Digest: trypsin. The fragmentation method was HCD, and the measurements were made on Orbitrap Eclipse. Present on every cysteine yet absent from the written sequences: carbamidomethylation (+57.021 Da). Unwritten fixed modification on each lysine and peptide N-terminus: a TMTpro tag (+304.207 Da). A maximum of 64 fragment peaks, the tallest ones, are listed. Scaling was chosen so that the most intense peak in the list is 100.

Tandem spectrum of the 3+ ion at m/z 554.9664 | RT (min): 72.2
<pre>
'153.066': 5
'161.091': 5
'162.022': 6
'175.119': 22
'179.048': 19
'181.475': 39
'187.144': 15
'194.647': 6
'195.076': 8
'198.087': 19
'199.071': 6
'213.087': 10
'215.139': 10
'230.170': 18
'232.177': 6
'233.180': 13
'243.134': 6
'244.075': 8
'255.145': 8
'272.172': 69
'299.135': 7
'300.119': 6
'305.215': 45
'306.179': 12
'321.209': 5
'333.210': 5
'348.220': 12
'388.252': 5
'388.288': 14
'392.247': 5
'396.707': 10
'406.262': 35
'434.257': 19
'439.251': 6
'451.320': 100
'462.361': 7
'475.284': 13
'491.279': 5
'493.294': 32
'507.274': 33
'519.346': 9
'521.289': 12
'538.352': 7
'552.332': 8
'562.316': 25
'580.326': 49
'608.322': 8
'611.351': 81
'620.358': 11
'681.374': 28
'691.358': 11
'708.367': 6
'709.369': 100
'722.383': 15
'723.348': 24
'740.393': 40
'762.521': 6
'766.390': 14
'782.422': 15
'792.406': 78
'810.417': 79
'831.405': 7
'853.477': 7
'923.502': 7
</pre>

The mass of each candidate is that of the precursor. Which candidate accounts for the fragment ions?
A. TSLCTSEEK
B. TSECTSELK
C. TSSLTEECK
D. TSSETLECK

D. Number of matched b and y ions: 3 for A, 4 for B, 8 for C and 11 for D.

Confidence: 99%
Peak identities:
- y1, 451.320
- y2, 611.351
- y2^2, 306.179
- y3, 740.393
- y4, 853.477
- b1, 406.262
- b2, 493.294
- b3, 580.326
- b4, 709.369
- b5, 810.417
- b6, 923.502
- y3-18, 722.383
- b2-18, 475.284
- b3-18, 562.316
- b4-18, 691.358
- b5-18, 792.406
- a3, 552.332
- a4, 681.374
- a5, 782.422
- internal-TL-28, 187.144
- internal-TL, 215.139
- internal-LE, 243.134
- cleaved tag, 305.215